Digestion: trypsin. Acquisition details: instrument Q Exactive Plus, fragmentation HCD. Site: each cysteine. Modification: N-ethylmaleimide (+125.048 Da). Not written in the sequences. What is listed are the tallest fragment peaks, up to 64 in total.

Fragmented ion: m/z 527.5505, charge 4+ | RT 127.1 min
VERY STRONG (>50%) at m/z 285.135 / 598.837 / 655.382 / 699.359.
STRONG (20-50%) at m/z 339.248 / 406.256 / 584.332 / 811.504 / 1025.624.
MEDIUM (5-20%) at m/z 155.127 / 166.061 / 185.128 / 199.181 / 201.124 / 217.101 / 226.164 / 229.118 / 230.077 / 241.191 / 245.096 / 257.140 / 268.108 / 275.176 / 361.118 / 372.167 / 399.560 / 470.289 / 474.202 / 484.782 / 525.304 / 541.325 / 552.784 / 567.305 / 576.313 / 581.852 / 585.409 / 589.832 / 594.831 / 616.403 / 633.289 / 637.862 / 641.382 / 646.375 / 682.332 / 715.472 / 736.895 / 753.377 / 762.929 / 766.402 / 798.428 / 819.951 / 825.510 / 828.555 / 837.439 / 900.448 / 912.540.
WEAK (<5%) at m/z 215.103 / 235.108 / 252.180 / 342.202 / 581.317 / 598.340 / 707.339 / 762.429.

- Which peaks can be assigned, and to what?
  y1 +K(+8) 155.127, y2 +A 226.164, y3 +L 339.248, y4 +M 470.289, y5 +N 584.332, y6 +D 699.359, y7 +V 798.428, b2 +FH 285.135, b3 +S 372.167, b8++ 484.782, b9++ +L 541.325, b10++ +D 598.837, b10+++ 399.560, b11++ +I 655.382, b13++ +VD 762.429, y5-NH3 567.305, y6-NH3 682.332, b10-H2O++ 589.832, b11-H2O++ 646.375, a2 257.140, int. LA 185.128, int. SL 201.124, int. VD 215.103, int. LD 229.118, int. DN 230.077, int. LLD 342.202, int. DNM 361.118, int. DNML 474.202, int. PHLLD 576.313, b13++ isotope 762.929

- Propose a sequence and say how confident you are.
  FHSLK(+8)PHLLDIVDNMLAK(+8)
Confidence: 0.99